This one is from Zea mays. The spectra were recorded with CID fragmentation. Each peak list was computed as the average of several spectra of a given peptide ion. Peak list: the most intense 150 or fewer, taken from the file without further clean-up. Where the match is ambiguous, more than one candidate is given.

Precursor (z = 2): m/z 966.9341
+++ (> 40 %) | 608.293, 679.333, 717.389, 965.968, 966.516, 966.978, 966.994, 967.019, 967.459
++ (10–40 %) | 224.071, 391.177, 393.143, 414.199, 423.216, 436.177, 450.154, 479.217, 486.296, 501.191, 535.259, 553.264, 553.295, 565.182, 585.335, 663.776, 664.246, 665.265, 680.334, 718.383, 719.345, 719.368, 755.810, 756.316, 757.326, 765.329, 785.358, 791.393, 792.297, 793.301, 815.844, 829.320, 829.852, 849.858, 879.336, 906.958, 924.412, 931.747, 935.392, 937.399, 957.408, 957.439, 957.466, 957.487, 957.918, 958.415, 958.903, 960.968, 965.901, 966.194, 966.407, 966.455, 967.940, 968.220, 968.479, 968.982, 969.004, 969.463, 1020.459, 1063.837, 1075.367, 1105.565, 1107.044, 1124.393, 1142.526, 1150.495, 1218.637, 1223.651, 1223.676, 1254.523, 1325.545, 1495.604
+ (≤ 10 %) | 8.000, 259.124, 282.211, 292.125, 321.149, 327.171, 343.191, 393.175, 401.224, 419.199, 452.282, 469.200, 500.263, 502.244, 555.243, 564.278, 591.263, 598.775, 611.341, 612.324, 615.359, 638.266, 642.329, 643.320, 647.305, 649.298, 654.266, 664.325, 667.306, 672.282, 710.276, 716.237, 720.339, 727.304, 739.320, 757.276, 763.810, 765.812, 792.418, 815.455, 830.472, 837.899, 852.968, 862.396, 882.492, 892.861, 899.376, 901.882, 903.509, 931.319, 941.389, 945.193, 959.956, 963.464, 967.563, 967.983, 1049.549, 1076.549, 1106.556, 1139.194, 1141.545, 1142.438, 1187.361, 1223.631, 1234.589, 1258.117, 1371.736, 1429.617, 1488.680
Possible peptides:
  NYDGDVQSDFLAQGFGSL (99%)
Formula: C85H121N21O31
Monoisotopic mass: 1931.8537 Da
Annotated peaks:
y6	608.29
y7	679.33
b6	664.25
b7	792.30
prec-H2O 2+	957.92
prec-H2O 2+ 13C2	958.90
b5	565.18
b7 13C	793.30
prec-H2O 2+ 13C	958.42
b8	879.34
b12	1325.55
y4	423.22
b11	1254.52
y7 13C	680.33
b10-NH3	1124.39
b4	450.15
b3	393.14
FGS internal	292.13
y8	792.42
y11	1141.55
y6-NH3	591.26